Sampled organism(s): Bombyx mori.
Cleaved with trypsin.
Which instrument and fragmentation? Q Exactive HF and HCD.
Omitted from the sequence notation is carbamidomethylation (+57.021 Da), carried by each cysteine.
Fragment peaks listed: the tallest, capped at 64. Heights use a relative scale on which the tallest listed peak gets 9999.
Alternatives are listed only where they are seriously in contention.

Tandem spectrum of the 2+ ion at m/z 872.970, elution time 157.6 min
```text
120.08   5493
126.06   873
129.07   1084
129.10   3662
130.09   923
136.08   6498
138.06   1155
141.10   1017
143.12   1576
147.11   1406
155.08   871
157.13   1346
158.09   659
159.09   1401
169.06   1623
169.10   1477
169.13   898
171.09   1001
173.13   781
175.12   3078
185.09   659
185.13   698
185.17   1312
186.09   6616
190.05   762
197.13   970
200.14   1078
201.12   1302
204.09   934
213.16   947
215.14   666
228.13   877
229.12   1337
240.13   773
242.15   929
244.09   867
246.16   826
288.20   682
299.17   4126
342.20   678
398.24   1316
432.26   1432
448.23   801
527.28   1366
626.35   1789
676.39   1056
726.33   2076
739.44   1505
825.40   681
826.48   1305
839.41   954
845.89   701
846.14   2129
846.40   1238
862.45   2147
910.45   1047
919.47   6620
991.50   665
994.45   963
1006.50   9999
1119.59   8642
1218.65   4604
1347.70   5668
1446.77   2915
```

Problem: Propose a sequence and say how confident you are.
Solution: GQIVEVLSGGELMSVAR
Reliability: 99%

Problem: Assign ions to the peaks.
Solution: 158.09 a2 | 169.06 b2-NH3 | 173.13 internal LS-CO | 175.12 y1 | 185.17 internal IV-CO | 186.09 b2 | 201.12 internal LS | 213.16 internal IV | 229.12 internal VE | 242.15 internal QI | 244.09 internal GGE | 246.16 y2 | 299.17 b3 | 342.20 internal IVE | 398.24 b4 | 432.26 y4 | 527.28 b5 | 626.35 b6 | 676.39 y6 | 739.44 b7 | 826.48 b8 | 862.45 y8 | 919.47 y9 | 1006.50 y10 | 1119.59 y11 | 1218.65 y12 | 1347.70 y13 | 1446.77 y14

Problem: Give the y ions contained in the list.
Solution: y1, y2, y4, y6, y8, y9, y10, y11, y12, y13 and y14.

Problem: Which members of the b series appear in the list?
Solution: b2, b3, b4, b5, b6, b7 and b8.

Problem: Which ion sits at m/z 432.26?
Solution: m/z 432.26 corresponds to y4, i.e. the last 4 residues (SVAR), charge 1+.